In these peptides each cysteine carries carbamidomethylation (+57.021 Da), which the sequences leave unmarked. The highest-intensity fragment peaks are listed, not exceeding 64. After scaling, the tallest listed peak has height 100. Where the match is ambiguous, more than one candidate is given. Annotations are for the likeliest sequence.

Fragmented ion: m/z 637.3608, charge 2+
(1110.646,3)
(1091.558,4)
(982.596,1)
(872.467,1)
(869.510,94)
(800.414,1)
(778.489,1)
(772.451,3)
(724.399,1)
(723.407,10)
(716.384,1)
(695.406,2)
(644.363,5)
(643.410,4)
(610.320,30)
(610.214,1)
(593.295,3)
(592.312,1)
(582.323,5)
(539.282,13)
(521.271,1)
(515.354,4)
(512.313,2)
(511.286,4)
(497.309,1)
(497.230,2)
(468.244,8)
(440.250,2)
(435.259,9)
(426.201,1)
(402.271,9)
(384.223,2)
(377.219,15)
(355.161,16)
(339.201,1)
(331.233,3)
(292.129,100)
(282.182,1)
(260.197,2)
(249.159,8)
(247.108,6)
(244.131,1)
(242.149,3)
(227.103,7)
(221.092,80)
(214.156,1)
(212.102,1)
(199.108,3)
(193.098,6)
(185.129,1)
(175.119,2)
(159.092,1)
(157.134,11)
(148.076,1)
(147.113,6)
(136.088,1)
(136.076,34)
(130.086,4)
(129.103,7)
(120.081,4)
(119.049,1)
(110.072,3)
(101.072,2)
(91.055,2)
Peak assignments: 147.113 y1 +K, 260.197 y2 +I, 331.233 y3 +A, 402.271 y4 +A, 515.354 y5 +L, 643.410 y6 +Q, 772.451 y7 +E, 869.510 y8 +P, 435.259 y8++, 982.596 y9 +I, 1110.646 y11 +GA, 221.092 b2 +YG, 292.129 b3 +A, 129.103 y1-H2O, 130.086 y1-NH3, 193.098 a2, 157.134 int(AI-CO), 185.129 int(AI), 199.108 int(PE-CO), 214.156 int(QL-CO), 227.103 int(PE), 242.149 int(QL), 282.182 int(AIP), 339.201 int(GAIP), 355.161 int(PEQ), 384.223 int(QLAA), 468.244 int(IPEQ), 539.282 int(PEQLA), 610.320 int(PEQLAA), 101.072 Imm-Q, 136.076 Imm-Y
Ranking:
1) YGAIPEQLAAIK - firm
Molecular formula: C59H96N14O17; Calculated monoisotopic mass: 1272.7078 Da; Mass error: -0.6 ppm; Bonds covered: 11 of 11; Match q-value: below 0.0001; Protein match: Clp R domain-containing protein (BJF96_g1739, A0A2J8CNB6); Species: Verticillium dahliae; Observed mass: 1272.707 Da

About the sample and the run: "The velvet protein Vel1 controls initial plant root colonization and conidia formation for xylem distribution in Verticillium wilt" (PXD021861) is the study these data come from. The sample was sourced from Verticillium dahliae JR2. The study characterises the four velvet proteins of the plant-pathogenic fungus Verticillium dahliae (Vel1, Vel2, Vel3, Vos1) in development, secondary metabolism and tomato infection. For the proteomics part, GFP-tagged velvet proteins were affinity-purified from vegetative mycelium with GFP-Trap beads and compared with free GFP and wild-type controls to find interaction partners. The sample was digested using trypsin. Spectra were acquired on Q Exactive HF. Multiply charged fragments may be listed at their singly charged m/z, since the data were charge-deconvoluted.